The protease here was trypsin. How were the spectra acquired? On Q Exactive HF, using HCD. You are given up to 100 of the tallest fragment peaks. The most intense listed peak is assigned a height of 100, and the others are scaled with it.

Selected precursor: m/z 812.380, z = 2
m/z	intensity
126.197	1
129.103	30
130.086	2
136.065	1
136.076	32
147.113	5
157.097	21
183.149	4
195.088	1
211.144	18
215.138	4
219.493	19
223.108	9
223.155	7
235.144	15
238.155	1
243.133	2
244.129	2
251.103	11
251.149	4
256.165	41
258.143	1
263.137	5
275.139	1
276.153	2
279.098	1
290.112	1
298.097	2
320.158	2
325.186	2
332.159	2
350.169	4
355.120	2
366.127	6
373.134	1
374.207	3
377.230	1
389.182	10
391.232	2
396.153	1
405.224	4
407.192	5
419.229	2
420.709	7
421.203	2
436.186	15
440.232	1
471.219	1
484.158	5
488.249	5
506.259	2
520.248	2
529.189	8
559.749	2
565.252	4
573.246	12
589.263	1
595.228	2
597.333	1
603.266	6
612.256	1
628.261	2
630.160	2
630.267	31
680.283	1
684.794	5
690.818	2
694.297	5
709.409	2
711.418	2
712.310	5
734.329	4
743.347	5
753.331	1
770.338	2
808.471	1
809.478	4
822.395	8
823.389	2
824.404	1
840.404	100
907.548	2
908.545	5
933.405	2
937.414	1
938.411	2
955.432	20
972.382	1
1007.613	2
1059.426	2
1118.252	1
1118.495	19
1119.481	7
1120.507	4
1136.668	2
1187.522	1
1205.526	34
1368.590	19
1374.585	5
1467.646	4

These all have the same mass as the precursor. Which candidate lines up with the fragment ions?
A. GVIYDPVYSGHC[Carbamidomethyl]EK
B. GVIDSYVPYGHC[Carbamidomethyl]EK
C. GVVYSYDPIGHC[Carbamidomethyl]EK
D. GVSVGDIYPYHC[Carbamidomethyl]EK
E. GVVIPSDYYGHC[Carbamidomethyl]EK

C

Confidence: very strong
Annotated peaks:
| m/z | ion |
|---|---|
| 840.40 | y7 |
| 256.17 | b3 |
| 1205.53 | y10 |
| 136.08 | Imm-Y |
| 630.27 | y5 |
| 129.10 | a2 |
| 157.10 | b2 |
| 955.43 | y8 |
| 1118.50 | y9 |
| 1368.59 | y11 |
| 211.14 | PI internal |
| 436.19 | y3 |
| 235.14 | VY-CO internal |
| 573.25 | y4 |
| 251.10 | YS internal |
| 223.11 | YS-CO internal |
| 822.40 | y7-H2O |
| 420.71 | y7++ |
| 603.27 | y10++ |
| 366.13 | SYD internal |
| 147.11 | y1 |
| 263.14 | VY internal |
| 694.30 | PIGHC[Carbamidomethyl]E internal |
| 488.25 | b5-H2O |
| 684.79 | y11++ |
| 743.35 | y6 |
| 484.16 | GHC[Carbamidomethyl]E internal |
| 183.15 | PI-CO internal |
| 565.25 | PIGHC[Carbamidomethyl] internal |
| 1467.65 | y12 |
| 405.22 | PIGH internal |
| 350.17 | VYS internal |
| 734.33 | y12++ |
| 506.26 | b5 |
| 391.23 | a4 |
| 559.75 | y9++ |
| 938.41 | y8-NH3 |
| 276.15 | y2 |
| 130.09 | y1-NH3 |
| 298.10 | HC[Carbamidomethyl] internal |
| 332.16 | VYS-H2O internal |
| 419.23 | b4 |
| 355.12 | GHC[Carbamidomethyl] internal |
| 612.26 | y5-H2O |
| 1187.52 | y10-H2O |
| 279.10 | YD internal |
| 937.41 | y8-H2O |
| 258.14 | y2-H2O |
| 238.16 | b3-H2O |
| 195.09 | GH internal |